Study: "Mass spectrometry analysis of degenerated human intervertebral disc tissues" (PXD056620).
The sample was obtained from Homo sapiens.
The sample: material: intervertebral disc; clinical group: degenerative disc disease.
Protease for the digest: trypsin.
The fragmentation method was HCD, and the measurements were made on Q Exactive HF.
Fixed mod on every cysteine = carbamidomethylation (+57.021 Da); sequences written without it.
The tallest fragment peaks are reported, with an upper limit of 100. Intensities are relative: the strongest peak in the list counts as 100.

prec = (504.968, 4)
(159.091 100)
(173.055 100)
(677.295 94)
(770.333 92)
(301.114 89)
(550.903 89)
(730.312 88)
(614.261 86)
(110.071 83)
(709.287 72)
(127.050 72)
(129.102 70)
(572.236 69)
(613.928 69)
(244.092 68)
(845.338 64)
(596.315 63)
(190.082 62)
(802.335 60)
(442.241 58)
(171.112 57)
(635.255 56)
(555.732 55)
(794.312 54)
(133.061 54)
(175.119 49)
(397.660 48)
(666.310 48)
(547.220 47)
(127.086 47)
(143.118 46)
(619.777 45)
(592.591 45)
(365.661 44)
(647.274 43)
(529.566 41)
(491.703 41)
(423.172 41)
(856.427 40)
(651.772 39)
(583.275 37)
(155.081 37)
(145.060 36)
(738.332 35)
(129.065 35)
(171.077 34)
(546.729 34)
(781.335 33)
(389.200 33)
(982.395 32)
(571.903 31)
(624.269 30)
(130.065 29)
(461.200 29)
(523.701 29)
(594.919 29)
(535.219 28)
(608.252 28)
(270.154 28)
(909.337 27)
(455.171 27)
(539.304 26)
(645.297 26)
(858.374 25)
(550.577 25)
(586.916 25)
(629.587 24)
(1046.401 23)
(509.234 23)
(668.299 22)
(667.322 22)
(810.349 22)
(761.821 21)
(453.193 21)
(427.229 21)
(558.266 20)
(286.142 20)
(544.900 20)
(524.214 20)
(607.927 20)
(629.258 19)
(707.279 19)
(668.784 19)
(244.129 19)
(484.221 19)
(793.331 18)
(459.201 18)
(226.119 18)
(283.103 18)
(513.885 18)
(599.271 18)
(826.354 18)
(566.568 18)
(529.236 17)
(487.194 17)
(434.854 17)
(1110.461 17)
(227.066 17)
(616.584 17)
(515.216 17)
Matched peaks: y1 +R 175.119, y3 +M[Oxidation]M 453.193, y5 +GH 647.274, y6 +M[Oxidation] 794.312, y6++ 397.660, y7 +D 909.337, y7++ 455.171, y8 +H 1046.401, y8++ 523.701, y10++ +KQ 651.772, y10+++ 434.854, y11++ +D 709.287, y12++ +W 802.335, y12+++ 535.219, y15+++ +GDQ 635.255, b2 +IG 171.112, b3 +D 286.142, y5-CH4SO 583.275, y6-CH4SO 730.312, y6-CH4SO++ 365.661, y7-CH4SO 845.338, y7-CH4SO++ 423.172, y8-CH4SO 982.395, y8-CH4SO++ 491.703, y9-CH4SO 1110.461, y10-CH4SO++ 619.777, y11-CH4SO++ 677.295, y12-CH4SO++ 770.333, y12-H2O++ 793.331, a2 143.118, internal GDQ 301.114, internal GDQW 487.194, internal QWDK 558.266, imm(H) 110.071, imm(W) 159.091
Likeliest peptide: IGDQWDKQHDM[Oxidation]GHM[Oxidation]MR
Confidence: 0.55
Lower-ranked matches: IGDQWDKQHDM[Oxidation]GHMM[Oxidation]R [0.45]
These differ only in where the modification sits.
Species: Homo sapiens